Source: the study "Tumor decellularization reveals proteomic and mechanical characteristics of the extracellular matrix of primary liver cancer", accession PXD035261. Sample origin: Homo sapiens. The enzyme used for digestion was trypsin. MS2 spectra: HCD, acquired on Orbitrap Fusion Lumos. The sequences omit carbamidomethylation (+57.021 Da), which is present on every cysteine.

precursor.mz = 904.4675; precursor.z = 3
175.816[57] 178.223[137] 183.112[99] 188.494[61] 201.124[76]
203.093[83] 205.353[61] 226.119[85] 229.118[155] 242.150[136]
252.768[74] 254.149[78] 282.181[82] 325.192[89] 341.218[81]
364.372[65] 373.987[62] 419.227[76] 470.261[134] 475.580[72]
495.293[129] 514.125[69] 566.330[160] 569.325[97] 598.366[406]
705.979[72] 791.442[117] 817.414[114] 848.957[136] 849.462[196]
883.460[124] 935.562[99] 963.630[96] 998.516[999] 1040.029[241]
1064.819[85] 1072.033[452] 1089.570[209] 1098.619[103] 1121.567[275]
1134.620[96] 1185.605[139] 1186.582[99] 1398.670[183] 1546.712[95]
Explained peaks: y6 598.366, y15(2+) 848.957, y18(2+) +PSD 998.516, y19(2+) +M[Oxidation] 1072.033, y20(2+) +V 1121.567, y21(2+) +Q 1185.605, b2 +EV 229.118, b4 +LQ 470.261, b5 +V 569.325, y19-CH4SO(2+) 1040.029, y20-CH4SO(2+) 1089.570, a2 201.124, int LQ 242.150, int VLQ 341.218, y15(2+) isotope 849.462
Best candidate: EVLQVM[Oxidation]PSDSFFFSIVRDPAALAR, probability 90%
Modifications: oxidation on M6
From protein: Galactose-3-O-sulfotransferase 4 (GAL3ST4, Q96RP7)
Protein's organism: Homo sapiens
Order not shown by the fragments: E1-V2, P7-D9, S10-D18, P19-R24